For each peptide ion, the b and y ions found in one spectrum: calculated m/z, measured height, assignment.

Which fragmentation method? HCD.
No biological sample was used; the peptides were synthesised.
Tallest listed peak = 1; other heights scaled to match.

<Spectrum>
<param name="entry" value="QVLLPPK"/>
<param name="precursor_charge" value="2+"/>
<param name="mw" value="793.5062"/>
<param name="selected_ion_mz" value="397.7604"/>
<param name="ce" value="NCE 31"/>
<mz_values>147.113 228.134 244.166 341.218 454.302 567.386 666.455</mz_values>
<intensity_values>0.060 0.030 0.290 1.000 0.090 0.060 0.010</intensity_values>
<ann>"y1" "b2" "y2" "y3" "y4" "y5" "y6"</ann>
</Spectrum>

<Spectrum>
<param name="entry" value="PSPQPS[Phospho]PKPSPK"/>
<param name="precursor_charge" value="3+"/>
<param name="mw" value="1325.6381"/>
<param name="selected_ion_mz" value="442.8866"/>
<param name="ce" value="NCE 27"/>
<mz_values>147.113 185.092 244.166 327.203 428.250 459.228 571.784 615.300 653.398 917.449</mz_values>
<intensity_values>0.100 0.630 0.120 0.180 0.200 0.250 1.000 0.500 0.100 0.450</intensity_values>
<ann>"y1" "b2" "y2" "y6(2+)" "y4" "y8(2+)" "y10(2+)" "y11(2+)" "y6" "y8"</ann>
</Spectrum>

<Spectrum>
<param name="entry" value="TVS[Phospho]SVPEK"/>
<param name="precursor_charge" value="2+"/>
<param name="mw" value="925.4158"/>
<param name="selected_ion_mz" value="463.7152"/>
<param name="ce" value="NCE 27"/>
<mz_values>147.113 201.123 276.155 368.122 373.208 413.191 455.154 472.277 554.222 559.309 726.307 825.375</mz_values>
<intensity_values>0.120 0.460 0.040 0.060 0.840 0.110 0.010 0.060 0.010 0.130 1.000 0.020</intensity_values>
<ann>"y1" "b2" "y2" "b3" "y3" "y7(2+)" "b4" "y4" "b5" "y5" "y6" "y7"</ann>
</Spectrum>

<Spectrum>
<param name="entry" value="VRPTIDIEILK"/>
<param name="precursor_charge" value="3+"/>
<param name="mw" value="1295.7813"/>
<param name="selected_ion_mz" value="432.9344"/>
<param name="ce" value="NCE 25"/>
<mz_values>147.113 227.642 256.177 260.197 284.184 308.207 341.698 365.721 373.281 398.240 454.277 462.761 502.324 521.313 567.361 599.364 615.408 682.388 730.435 795.472 843.519 924.515</mz_values>
<intensity_values>0.130 0.040 0.160 0.180 0.050 0.080 0.140 0.040 0.200 0.020 1.000 0.010 0.620 0.020 0.250 0.030 0.360 0.620 0.960 0.060 0.030 0.040</intensity_values>
<ann>"y1" "b4(2+)" "b2" "y2" "b5(2+)" "y5(2+)" "b6(2+)" "y6(2+)" "y3" "b7(2+)" "b4" "b8(2+)" "y4" "y9(2+)" "b5" "y10(2+)" "y5" "b6" "y6" "b7" "y7" "b8"</ann>
</Spectrum>